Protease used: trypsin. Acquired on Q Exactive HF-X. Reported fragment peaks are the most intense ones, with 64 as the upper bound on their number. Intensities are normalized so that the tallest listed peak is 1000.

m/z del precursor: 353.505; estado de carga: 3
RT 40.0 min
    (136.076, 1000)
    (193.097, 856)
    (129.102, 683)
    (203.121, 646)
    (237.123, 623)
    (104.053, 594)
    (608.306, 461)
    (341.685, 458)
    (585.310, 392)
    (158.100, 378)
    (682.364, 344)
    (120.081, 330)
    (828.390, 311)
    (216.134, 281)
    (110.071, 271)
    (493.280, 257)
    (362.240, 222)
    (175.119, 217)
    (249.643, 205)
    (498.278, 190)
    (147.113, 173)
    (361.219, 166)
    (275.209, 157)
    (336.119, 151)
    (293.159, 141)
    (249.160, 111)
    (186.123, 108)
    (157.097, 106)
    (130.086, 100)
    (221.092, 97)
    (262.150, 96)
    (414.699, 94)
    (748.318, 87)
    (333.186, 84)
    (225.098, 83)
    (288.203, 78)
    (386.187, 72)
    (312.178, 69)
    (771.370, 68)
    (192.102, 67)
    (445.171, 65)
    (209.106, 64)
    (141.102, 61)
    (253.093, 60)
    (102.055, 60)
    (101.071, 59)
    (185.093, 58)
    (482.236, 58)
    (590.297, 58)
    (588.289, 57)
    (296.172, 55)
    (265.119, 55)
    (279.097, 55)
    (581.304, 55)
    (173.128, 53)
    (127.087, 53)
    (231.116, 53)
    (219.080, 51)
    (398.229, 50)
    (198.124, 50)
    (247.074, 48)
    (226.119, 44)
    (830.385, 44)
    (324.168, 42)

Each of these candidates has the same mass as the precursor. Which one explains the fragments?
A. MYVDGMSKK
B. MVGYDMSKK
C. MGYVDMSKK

Chosen: B (MVGYDMSKK). b and y ions matched to peaks: 4 for A, 10 for B and 5 for C.

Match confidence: 99%
Fragment matches:
imm M 104.053
y1-H2O+ 129.102
y1-NH3+ 130.086
imm Y 136.076
y1+ 147.113
a2+ 203.121
b2+ 231.116
y2+ 275.209
int GYD 336.119
y3+ 362.240
y6++ 386.187
y7++ 414.699
y4+ 493.280
y5-H2O+ 590.297
y5+ 608.306
y6+ 771.370
y7+ 828.390